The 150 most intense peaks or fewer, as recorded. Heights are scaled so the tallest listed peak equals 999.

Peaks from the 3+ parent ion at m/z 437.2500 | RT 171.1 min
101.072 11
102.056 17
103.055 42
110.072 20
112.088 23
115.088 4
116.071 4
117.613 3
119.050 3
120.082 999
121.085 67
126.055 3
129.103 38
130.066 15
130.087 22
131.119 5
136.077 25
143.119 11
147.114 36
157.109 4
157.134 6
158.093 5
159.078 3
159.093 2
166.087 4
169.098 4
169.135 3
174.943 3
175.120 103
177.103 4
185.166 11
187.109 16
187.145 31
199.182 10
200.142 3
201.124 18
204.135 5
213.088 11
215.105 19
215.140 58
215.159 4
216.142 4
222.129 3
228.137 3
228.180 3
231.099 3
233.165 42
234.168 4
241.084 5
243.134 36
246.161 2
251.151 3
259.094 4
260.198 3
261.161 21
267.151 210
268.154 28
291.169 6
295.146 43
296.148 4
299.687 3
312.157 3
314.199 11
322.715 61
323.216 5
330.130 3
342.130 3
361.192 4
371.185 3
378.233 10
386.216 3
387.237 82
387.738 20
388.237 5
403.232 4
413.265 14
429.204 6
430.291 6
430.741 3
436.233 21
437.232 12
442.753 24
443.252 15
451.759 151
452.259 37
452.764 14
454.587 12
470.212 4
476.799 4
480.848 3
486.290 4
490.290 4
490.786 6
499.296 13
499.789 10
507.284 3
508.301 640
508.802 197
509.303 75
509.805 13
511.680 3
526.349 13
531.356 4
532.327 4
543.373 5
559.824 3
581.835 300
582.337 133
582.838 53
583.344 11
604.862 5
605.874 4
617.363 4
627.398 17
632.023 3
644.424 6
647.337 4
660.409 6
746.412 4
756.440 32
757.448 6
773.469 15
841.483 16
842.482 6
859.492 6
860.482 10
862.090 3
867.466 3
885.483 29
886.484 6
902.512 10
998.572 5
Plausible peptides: {"FFLEETLVRR": "99%"}
Modified residues: none
Chemical formula: C61H96N16O16
Monoisotopic mass: 1308.7190 Da
Mass error: +7.0 ppm
Backbone bonds with an ion: 8 of 9
From protein: Opioid growth factor receptor (OGFR, Q9NZT2)
Organism: Homo sapiens
Observed mass: 1308.728 Da
Order not shown by the fragments: V8-R9
Peak annotations: 102.06 (imm(E)), 112.09 (imm(R-NH3)), 120.08 (imm(F)), 121.09 (imm(F) iso1), 157.11 (y_1-H2O), 158.09 (y_1-NH3), 175.12 (y_1), 187.15 (int(TL-CO)), 213.09 (int(ET-H2O)), 215.14 (int(TL)), 216.14 (int(TL) iso1), 231.10 (int(ET)), 233.17 (int(FL-CO)), 234.17 (int(FL-CO) iso1), 241.08 (int(EE-H2O)), 243.13 (int(LE)), 259.09 (int(EE)), 261.16 (int(FL)), 267.15 (a_2), 268.15 (a_2 iso1), 295.15 (b_2), 296.15 (b_2 iso1), 314.20 (y_2-NH3), 322.72 (y_5^2+), 323.22 (y_5^2+ iso1), 378.23 (y_6-H2O^2+), 387.24 (y_6^2+), 387.74 (y_6^2+ iso1), 388.24 (y_6^2+ iso2), 413.27 (y_3-NH3), 430.29 (y_3), 442.75 (y_7-H2O^2+), 443.25 (int(ETLV)), 451.76 (y_7^2+), 452.26 (y_7^2+ iso1), 452.76 (y_7^2+ iso2), 499.30 (y_8-H2O^2+), 499.79 (y_8-NH3^2+), 508.30 (y_8^2+), 508.80 (y_8^2+ iso1), 509.30 (y_8^2+ iso2), 509.81 (y_8^2+ iso3), 526.35 (y_4-NH3), 543.37 (y_4), 581.84 (y_9^2+), 582.34 (y_9^2+ iso1), 582.84 (y_9^2+ iso2), 583.34 (y_9^2+ iso3), 627.40 (y_5-NH3), 644.42 (y_5), 756.44 (y_6-NH3), 757.45 (y_6-NH3 iso1), 773.47 (y_6), 885.48 (y_7-NH3), 886.48 (y_7-NH3 iso1), 902.51 (y_7), 998.57 (y_8-NH3)

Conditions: Sample source (organism): Homo sapiens. Experimental condition: material: cell line; clinical group: cervical cancer; strain: ME180. Digestion protease: trypsin. Ion dissociation was performed by HCD.